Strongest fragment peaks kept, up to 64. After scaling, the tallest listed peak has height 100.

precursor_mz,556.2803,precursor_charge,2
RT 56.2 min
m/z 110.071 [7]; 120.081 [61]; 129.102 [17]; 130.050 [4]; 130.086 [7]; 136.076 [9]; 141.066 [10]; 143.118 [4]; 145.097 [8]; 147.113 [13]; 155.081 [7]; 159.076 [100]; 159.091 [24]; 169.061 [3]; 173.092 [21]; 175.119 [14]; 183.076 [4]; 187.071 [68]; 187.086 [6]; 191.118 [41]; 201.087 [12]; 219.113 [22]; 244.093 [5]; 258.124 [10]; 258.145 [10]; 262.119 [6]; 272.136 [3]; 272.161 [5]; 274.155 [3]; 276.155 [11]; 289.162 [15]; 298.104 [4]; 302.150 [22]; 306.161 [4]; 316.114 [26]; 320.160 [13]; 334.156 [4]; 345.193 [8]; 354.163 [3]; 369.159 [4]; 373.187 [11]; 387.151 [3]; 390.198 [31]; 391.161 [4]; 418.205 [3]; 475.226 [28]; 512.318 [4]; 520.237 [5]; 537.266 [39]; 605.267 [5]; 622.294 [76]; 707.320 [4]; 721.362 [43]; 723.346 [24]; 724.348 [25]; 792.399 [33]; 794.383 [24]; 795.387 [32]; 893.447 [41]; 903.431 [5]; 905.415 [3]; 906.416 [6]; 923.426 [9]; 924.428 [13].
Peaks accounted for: 175.119 y1, 289.162 y2, 418.205 y3, 475.226 y4, 622.294 y5, 721.362 y6, 792.399 y7, 893.447 y8, 219.113 b2, 320.160 b3, 272.136 y2-NH3, 605.267 y5-NH3, 302.150 b3-H2O, 373.187 b4-H2O, 191.118 a2, 272.161 internal TAV, 120.081 F immonium
Possible identities:
1) AFTAVFGENR | secure
Modified residues: none
Molecular formula: C50H74N14O15
Cleavages seen: 8 of 9
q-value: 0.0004
Observed mass: 1110.546 Da
Order taken from the database: A1-F2

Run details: Digestion of the proteins employed trypsin. The fragmentation method was HCD, and the measurements were made on Orbitrap Exploris 480.